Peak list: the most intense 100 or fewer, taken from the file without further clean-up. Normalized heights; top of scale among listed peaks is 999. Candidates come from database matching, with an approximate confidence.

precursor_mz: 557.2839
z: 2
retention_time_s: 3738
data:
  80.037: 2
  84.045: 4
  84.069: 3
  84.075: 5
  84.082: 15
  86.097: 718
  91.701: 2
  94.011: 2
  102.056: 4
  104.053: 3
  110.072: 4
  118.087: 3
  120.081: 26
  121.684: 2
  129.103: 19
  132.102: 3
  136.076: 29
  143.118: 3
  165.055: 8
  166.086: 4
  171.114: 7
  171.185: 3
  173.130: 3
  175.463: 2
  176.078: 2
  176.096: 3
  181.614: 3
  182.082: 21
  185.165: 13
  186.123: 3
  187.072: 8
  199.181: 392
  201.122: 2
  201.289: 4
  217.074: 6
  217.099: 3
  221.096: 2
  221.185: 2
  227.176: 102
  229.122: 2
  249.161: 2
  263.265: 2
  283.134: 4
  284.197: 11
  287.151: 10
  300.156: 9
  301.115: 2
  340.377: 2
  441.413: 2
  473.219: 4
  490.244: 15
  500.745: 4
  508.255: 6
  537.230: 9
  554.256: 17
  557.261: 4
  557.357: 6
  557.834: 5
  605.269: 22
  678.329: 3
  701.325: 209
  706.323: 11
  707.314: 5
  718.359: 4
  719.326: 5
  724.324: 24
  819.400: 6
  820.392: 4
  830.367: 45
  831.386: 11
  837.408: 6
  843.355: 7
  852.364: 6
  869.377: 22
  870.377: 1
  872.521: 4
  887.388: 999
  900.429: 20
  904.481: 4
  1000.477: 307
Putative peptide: ILGEFRDTY, confident, 99%
Chemical formula: C51H76N12O16
Precursor error: +2.7 ppm
Intensity explained: 90%
From protein: Chromodomain-helicase-DNA-binding protein 9 (CHD9, Q3L8U1)
Location: 1157-1165
Organism: Homo sapiens
Residues the ladder does not order: R6-D7
Interpreted peaks:
- y1, 182.082
- y2, 283.134
- y4, 554.256
- y5, 701.325
- y6, 830.367
- y7, 887.388
- y8, 1000.477
- y8++, 500.745
- b2, 227.176
- b3, 284.197
- y4-NH3, 537.230
- y7-H2O, 869.377
- a2, 199.181
- int. LG-CO, 143.118
- int. LG, 171.114
- int. GE, 187.072
- int. LGE, 300.156
- int. GEFR, 490.244
- imm E-H2O, 84.045
- imm L/I, 86.097
- imm E, 102.056
- imm F, 120.081
- imm Y, 136.076
- y7-H2O 13C, 870.377

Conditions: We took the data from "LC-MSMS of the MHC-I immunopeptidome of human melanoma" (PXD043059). Sample: Homo sapiens. The sample: extract: MHC class I immunoprecipitated peptides. No digest: the peptides were measured without adding a protease. MS instrument: orbitrap.